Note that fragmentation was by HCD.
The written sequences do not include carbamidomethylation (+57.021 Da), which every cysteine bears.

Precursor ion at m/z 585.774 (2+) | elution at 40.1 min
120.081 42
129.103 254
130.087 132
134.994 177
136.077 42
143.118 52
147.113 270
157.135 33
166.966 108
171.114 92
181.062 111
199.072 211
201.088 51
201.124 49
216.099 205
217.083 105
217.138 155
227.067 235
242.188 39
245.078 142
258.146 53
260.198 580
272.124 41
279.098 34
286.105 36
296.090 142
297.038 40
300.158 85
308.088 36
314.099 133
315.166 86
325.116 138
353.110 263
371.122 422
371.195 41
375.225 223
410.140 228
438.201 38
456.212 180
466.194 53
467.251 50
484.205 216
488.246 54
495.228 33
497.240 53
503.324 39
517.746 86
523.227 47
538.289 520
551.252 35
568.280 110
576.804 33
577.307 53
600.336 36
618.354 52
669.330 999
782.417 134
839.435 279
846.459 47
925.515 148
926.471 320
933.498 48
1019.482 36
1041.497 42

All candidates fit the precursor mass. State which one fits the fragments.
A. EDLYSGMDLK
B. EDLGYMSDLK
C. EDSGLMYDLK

Choose C, EDSGLMYDLK. Matches among the b and y ions: 6 for A, 6 for B and 10 for C.

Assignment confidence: 0.99
Annotated peaks: y1 = 147.113, y2 = 260.198, y3 = 375.225, y4 = 538.289, y5 = 669.330, y6 = 782.417, y7 = 839.435, y8 = 926.471, y9 = 1041.497, b2 = 245.078, y1-H2O = 129.103, y1-NH3 = 130.087, y2-H2O = 242.188, b2-H2O = 227.067, b3-H2O = 314.099, b4-H2O = 371.122, b5-H2O = 484.205, a2 = 217.083, internal GL-CO = 143.118, internal GL = 171.114, internal SGL = 258.146, internal YD = 279.098, internal MYD = 410.140, internal LMYD = 523.227, imm Y = 136.077